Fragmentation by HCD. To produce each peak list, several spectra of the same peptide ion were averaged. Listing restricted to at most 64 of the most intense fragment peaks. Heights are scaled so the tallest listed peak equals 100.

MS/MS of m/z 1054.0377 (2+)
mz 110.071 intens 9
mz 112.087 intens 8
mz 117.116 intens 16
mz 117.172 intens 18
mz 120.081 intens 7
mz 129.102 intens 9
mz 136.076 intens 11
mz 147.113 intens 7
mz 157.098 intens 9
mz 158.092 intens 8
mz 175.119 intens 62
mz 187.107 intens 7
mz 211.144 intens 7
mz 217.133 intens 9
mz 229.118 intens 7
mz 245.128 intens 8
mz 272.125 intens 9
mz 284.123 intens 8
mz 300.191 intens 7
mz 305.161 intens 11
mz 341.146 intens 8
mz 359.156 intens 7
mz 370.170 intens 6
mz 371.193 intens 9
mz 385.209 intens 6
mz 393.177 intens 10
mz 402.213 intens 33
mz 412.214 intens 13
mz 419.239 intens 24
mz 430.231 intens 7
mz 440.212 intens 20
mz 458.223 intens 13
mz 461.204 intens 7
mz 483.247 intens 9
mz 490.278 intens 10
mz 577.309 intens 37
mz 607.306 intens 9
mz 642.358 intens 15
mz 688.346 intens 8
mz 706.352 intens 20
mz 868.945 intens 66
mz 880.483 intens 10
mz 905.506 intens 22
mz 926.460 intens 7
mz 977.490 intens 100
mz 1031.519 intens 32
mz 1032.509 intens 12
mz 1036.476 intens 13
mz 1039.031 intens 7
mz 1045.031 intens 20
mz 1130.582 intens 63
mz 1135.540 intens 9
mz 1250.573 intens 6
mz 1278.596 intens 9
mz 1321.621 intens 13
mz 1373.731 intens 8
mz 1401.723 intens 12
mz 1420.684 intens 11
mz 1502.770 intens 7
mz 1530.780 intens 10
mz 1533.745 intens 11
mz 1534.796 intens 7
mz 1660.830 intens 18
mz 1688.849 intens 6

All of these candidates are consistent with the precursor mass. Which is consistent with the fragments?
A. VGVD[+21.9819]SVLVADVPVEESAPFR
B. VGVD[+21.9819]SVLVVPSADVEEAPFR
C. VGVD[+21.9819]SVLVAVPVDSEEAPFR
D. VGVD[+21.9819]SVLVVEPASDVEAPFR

VGVD[+21.9819]SVLVADVPVEESAPFR (A).

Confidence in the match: 99%
Interpreted peaks:
| m/z | ion |
|---|---|
| 175.12 | y1 |
| 419.24 | y3 |
| 490.28 | y4 |
| 577.31 | y5 |
| 706.35 | y6 |
| 1031.52 | y9 |
| 1130.58 | y10 |
| 926.46 | y17^2 |
| 157.10 | b2 |
| 393.18 | b4 |
| 977.49 | b10 |
| 1401.72 | b14 |
| 1530.78 | b15 |
| 1688.85 | b17 |
| 158.09 | y1-NH3 |
| 305.16 | y2-NH3 |
| 402.21 | y3-NH3 |
| 688.35 | y6-H2O |
| 129.10 | a2 |
| 1373.73 | a14 |
| 1502.77 | a15 |
| 1660.83 | a17 |
| 1045.03 | p-H2O^2 |
| 187.11 | internal SV |
| 217.13 | internal PF-CO |
| 229.12 | internal VE |
| 245.13 | internal PF |
| 300.19 | internal SVL |
| 385.21 | internal VADV |
| 112.09 | R-NH3 immonium |
| 120.08 | F immonium |
| 1032.51 | y9 13C |